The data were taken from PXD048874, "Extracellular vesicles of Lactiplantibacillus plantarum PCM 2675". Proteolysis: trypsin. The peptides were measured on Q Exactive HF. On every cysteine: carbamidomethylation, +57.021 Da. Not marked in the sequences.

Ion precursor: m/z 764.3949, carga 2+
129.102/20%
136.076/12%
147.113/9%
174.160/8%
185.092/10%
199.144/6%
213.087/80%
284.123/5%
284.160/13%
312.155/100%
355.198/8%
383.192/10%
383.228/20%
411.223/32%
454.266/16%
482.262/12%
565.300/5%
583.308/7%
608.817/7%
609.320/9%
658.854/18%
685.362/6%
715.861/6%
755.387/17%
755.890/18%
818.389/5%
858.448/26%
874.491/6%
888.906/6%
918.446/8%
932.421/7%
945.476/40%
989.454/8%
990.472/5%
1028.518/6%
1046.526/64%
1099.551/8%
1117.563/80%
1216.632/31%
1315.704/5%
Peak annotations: 147.113 (y1), 858.448 (y7), 945.476 (y8), 1046.526 (y9), 1117.563 (y10), 1216.632 (y11), 608.817 (y11^2+), 1315.704 (y12), 715.861 (y13^2+), 213.087 (b2), 312.155 (b3), 411.223 (b4), 482.262 (b5), 583.308 (b6), 129.102 (y1-H2O), 1028.518 (y9-H2O), 1099.551 (y10-H2O), 565.300 (b6-H2O), 185.092 (a2), 284.160 (a3), 383.228 (a4), 454.266 (a5), 755.387 (parent-H2O^2+), 199.144 (VV internal), 136.076 (immonium Y), 609.320 (y11^2+ iso1), 755.890 (parent-H2O^2+ iso1)
Best candidate: PDVVATSGSYRFTK
P(correct): 99%
Other possibilities: n/a
Precursor error: +1.5 ppm | Intensity explained: 87% | Bond coverage: 8 of 13